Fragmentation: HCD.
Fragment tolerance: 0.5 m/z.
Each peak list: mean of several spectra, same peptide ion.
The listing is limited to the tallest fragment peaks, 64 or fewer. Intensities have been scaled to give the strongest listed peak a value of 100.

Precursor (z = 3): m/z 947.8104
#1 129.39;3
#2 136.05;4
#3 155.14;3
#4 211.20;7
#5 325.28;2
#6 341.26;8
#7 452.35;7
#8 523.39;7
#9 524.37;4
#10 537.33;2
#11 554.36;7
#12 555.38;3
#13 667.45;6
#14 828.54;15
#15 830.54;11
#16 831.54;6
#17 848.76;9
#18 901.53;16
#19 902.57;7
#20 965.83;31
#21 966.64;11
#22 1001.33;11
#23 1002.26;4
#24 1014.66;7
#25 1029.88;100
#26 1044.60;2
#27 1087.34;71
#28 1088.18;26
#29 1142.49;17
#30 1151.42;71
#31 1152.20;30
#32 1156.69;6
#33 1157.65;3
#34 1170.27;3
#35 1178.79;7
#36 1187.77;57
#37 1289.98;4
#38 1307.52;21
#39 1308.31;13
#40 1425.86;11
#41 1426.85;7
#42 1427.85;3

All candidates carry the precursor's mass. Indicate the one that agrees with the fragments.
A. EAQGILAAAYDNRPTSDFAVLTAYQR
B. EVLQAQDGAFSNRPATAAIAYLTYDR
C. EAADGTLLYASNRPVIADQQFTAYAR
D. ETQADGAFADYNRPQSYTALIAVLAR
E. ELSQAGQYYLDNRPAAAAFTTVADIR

EVLQAQDGAFSNRPATAAIAYLTYDR, choice B.

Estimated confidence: 99%
Ion assignments: Imm-Y at 136.05, b2-H2O at 211.20, b4-H2O at 452.35, b5-H2O at 523.39, y4-NH3 at 537.33, y4 at 554.36, y4 isotope at 555.38, y5 at 667.45, y23-H2O+++ or y23-NH3+++ at 828.54, y6 at 830.54, y6 isotope at 831.54, y15++ at 848.76, y7 at 901.53, y7 isotope at 902.57, y17++ at 965.83, y18++ at 1001.33, y8 at 1014.66, y19++ at 1029.88, y20++ at 1087.34, y21-H2O++ or y21-NH3++ at 1142.49, y21++ at 1151.42, y10 at 1156.69, y10 isotope at 1157.65, y24++ at 1307.52, y13 at 1425.86, y13 isotope at 1426.85